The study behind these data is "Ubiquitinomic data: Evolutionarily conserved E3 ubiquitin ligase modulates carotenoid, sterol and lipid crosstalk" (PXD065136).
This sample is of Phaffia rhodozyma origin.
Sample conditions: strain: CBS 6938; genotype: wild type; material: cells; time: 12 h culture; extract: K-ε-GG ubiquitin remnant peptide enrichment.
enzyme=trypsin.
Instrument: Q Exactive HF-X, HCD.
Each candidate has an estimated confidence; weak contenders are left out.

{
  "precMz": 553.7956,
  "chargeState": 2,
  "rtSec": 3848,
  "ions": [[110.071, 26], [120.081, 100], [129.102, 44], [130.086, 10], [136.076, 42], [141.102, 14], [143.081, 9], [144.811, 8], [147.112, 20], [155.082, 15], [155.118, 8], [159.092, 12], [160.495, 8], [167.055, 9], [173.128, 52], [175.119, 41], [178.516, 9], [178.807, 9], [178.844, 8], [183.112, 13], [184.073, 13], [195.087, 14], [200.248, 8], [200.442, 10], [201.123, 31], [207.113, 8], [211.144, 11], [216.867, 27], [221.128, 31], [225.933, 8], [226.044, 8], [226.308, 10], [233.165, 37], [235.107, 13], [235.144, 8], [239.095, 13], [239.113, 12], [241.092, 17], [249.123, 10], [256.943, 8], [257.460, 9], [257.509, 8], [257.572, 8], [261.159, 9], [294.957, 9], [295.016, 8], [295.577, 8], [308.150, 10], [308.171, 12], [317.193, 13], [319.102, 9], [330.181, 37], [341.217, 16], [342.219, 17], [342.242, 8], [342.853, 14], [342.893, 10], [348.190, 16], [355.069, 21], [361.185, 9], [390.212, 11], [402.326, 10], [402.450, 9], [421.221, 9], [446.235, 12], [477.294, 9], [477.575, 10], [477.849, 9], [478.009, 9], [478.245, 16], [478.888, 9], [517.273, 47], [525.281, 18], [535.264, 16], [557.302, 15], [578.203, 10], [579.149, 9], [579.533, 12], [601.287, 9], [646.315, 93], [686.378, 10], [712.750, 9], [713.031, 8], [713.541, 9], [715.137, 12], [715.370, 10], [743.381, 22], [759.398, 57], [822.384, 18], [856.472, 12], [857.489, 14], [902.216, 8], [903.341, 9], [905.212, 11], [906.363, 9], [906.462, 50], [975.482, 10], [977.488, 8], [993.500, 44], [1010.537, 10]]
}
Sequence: ISFIEAEAAR
Chance of being right: 0.99
Other possibilities: nothing close
Formula: C49H79N13O16
Calculated mass: 1105.5768 Da
Precursor error: -0.1 ppm
Explained intensity: 36%
Cleavages seen: 8 of 9
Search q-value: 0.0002
Peak annotations: 120.081 (imm(F)), 646.315 (y6), 759.398 (y7), 173.128 (a2), 906.462 (y8), 517.273 (y5), 993.500 (y9), 175.119 (y1), 330.181 (b3-H2O), 201.123 (b2), 348.190 (b3), 317.193 (y3), 183.112 (b2-H2O), 446.235 (y4), 975.482 (y9-H2O)